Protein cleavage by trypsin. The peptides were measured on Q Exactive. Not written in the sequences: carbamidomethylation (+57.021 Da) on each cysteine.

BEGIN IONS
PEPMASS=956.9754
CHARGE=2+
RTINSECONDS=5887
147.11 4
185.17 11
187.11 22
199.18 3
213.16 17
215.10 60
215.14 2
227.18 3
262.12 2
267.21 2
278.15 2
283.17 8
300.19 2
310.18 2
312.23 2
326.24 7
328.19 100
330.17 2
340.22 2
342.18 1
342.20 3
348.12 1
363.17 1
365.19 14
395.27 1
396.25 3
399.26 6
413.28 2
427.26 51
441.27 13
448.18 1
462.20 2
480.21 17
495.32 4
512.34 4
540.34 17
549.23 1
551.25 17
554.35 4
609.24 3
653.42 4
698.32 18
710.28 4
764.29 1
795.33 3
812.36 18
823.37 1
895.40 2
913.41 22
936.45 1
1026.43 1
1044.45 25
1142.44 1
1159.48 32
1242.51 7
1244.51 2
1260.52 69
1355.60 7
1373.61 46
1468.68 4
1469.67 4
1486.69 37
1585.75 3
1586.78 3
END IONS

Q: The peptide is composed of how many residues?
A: 17 residues in total.

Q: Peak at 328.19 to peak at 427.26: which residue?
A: The observed gap, 99.07, agrees with the residue mass of valine (V), 99.07.

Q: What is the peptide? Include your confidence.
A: DVLVLLTDMTNFADSMK
Posterior probability: 0.98

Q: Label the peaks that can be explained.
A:
ion	m/z
y1	147.11
int(VL-CO)	185.17
a2	187.11
int(LL-CO)	199.18
int(VL)	213.16
b2	215.10
int(LT)	215.14
int(LL)	227.18
int(NF)	262.12
y2	278.15
a3	300.19
b3-H2O	310.18
int(VLV)	312.23
int(LVL)	326.24
b3	328.19
int(LTD)	330.17
int(TDM)	348.12
int(TNF)	363.17
y3	365.19
a4	399.26
b4	427.26
int(NFAD)	448.18
y4-H2O	462.20
y4	480.21
a5	512.34
b5	540.34
y5	551.25
b6	653.42
y6	698.32
y7-NH3	795.33
y7	812.36
y8-H2O	895.40
y8	913.41
y9-H2O	1026.43
y9	1044.45
y10-NH3	1142.44
y10	1159.48
y11-H2O	1242.51
y11	1260.52
y12-H2O	1355.60
y12	1373.61
y13-H2O	1468.68
y13-NH3	1469.67
y13	1486.69
y14	1585.75

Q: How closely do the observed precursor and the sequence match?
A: The error is +2.1 ppm relative to the theoretical m/z of 956.9734.

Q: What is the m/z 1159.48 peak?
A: mz=1159.48; ion=y10; description=the last 10 residues (DMTNFADSMK), charge 1+